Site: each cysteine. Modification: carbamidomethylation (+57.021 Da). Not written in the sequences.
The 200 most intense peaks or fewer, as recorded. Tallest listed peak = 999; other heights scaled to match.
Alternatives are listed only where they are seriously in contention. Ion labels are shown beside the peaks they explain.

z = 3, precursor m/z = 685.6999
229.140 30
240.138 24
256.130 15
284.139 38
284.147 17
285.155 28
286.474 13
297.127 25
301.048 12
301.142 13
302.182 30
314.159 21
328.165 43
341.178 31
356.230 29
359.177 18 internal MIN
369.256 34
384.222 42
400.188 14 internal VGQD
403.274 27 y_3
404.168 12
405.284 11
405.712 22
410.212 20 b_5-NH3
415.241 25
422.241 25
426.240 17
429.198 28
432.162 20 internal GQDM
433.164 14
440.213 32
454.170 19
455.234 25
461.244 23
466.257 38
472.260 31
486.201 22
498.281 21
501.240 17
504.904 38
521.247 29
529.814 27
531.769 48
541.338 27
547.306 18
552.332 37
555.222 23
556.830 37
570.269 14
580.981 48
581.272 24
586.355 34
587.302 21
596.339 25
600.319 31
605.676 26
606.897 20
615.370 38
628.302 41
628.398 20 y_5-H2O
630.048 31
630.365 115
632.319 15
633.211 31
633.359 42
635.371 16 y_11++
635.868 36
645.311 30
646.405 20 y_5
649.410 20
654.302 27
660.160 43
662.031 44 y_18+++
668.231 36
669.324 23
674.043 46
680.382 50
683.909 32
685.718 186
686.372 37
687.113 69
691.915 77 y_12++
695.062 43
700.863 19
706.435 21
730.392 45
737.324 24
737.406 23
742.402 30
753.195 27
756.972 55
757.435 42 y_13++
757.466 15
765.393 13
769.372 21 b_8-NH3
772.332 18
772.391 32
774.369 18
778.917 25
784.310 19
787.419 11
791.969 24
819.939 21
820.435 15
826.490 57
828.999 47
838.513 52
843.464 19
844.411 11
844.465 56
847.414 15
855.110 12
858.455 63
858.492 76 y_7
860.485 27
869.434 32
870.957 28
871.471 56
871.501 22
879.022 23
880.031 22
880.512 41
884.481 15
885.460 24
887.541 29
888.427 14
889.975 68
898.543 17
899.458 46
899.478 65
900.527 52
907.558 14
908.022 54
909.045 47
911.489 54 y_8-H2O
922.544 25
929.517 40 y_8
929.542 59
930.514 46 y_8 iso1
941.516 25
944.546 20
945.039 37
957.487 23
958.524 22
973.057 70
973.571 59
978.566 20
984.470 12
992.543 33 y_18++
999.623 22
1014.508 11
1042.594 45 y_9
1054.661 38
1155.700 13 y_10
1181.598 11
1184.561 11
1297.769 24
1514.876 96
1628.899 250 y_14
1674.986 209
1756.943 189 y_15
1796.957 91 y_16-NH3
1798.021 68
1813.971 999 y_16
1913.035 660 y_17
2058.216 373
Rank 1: AAVGQDMINLLAPDKDKQK
Match confidence: 0.99
Mods: none
Chemical formula: C88H151N25O29S
Calculated mass: 2054.0830 Da
Precursor error: -2.5 ppm
Matched intensity: 36%
Bonds covered: 14 of 18
Order taken from the database: P13-D14, K15-D16, K17-K19

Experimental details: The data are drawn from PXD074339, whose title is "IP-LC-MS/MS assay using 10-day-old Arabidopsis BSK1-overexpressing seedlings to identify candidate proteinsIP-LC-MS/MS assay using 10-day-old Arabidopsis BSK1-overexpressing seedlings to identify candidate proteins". Organism: Arabidopsis thaliana. Conditions of this sample: material: seedlings; time: 10 days; extract: anti-GFP immunoprecipitation. Protease used: trypsin. Mass spectrometer timsTOF Pro, fragmentation CID.